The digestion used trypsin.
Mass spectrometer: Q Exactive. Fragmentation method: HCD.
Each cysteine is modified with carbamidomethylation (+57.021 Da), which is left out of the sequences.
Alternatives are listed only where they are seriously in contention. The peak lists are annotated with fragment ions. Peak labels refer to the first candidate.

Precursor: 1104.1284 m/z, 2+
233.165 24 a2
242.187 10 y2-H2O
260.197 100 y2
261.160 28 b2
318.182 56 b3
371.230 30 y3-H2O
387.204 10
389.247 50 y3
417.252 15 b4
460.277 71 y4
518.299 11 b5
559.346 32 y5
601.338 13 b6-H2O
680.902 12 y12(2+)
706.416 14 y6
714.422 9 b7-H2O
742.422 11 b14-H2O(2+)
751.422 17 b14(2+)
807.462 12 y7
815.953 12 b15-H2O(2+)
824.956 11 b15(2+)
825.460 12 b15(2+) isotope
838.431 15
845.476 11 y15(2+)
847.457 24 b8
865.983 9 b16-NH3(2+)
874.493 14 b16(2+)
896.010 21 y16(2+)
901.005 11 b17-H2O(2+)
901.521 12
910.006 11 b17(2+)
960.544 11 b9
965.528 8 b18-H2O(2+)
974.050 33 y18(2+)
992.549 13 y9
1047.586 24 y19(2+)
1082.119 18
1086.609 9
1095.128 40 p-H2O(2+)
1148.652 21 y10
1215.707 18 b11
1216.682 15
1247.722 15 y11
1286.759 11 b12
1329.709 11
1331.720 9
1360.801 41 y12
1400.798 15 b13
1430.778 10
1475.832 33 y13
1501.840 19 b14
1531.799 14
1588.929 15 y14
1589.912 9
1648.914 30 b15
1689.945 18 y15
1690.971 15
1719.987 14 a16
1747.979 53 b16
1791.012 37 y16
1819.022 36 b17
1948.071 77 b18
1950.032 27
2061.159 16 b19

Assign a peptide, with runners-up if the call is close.
IFGVTTLDIVRANTFVAELK (confidence 99%)

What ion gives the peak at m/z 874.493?
m/z 874.493 corresponds to b16(2+), i.e. the first 16 residues (IFGVTTLDIVRANTFV), charge 2+.

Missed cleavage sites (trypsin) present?
The missed-cleavage count is 1, with no cut after R11.